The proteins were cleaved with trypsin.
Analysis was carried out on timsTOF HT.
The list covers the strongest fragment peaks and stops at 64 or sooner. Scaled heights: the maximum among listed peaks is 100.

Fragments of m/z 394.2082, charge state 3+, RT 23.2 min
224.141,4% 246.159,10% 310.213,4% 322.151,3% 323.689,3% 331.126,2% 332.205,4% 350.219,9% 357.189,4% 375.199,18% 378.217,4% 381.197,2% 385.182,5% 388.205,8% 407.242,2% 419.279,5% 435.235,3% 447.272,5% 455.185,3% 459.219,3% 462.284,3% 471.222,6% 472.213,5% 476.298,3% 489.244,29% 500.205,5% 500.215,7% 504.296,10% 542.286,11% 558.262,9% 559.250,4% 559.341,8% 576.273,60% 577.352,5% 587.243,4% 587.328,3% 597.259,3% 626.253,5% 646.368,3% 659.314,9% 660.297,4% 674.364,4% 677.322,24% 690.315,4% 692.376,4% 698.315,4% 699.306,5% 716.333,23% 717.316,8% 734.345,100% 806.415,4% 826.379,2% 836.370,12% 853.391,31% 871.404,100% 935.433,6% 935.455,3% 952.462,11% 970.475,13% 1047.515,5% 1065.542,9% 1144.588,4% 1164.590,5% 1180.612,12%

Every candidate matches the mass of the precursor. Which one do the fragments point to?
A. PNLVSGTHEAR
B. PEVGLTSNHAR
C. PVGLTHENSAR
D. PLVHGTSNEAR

Option D: PLVHGTSNEAR. Compare the matched b and y ions: 5 for A, 3 for B, 4 for C and 16 for D.

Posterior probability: 99%
Assigned peaks: 224.141 is b4++, 246.159 is y2, 310.213 is b3, 331.126 is int(SNE), 350.219 is int(LVH), 357.189 is y3-H2O, 375.199 is y3, 388.205 is p-H2O+++, 407.242 is int(LVHG), 419.279 is a4, 447.272 is b4, 472.213 is y4-NH3, 476.298 is a5, 489.244 is y4, 504.296 is b5, 542.286 is y10++, 558.262 is y5-H2O, 559.250 is y5-NH3, 576.273 is y5, 587.328 is b6-H2O, 659.314 is y6-H2O, 660.297 is y6-NH3, 674.364 is b7-H2O, 677.322 is y6, 692.376 is b7, 716.333 is y7-H2O, 717.316 is y7-NH3, 734.345 is y7, 806.415 is b8, 853.391 is y8-H2O, 871.404 is y8, 935.455 is b9, 952.462 is y9-H2O, 970.475 is y9, 1065.542 is y10-H2O, 1180.612 is p